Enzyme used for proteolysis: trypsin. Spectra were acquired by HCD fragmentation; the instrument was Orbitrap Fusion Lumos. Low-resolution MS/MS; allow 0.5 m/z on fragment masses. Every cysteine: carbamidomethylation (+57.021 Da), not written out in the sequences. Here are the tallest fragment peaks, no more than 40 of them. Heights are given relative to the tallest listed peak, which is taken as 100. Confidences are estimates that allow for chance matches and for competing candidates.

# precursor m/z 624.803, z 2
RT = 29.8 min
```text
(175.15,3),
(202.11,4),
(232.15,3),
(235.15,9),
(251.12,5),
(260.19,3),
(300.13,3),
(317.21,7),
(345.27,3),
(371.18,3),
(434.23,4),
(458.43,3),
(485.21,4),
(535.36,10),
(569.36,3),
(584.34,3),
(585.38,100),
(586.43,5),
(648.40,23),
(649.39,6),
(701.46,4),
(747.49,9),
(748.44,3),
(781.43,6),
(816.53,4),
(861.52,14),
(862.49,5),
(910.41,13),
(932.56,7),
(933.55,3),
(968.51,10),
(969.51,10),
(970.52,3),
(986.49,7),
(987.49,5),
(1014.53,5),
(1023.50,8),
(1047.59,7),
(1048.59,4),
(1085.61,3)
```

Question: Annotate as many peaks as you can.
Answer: y1+ +R at 175.15 | y4+ +MGA at 434.23 | y5+ +T at 535.36 | y6+ +L at 648.40 | y7+ +V at 747.49 | y8+ +N at 861.52 | y9+ +A at 932.56 | y10+ +D at 1047.59 | b2+ +SN at 202.11 | b3+ +D at 317.21 | b3-NH3+ at 300.13 | b4-NH3+ at 371.18 | b5-NH3+ at 485.21 | b6-NH3+ at 584.34 | b10-NH3+ at 986.49 | y6+ 13C at 649.39 | y7+ 13C at 748.44 | y8+ 13C at 862.49 | y9+ 13C at 933.55 | b10-NH3+ 13C at 987.49 | y10+ 13C at 1048.59

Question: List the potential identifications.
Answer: SNDANVLTMGAR
Conf.: high

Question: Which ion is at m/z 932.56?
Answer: The peak at m/z 932.56 is y9+: the last 9 residues (ANVLTMGAR), charge 1+.

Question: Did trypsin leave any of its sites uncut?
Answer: No.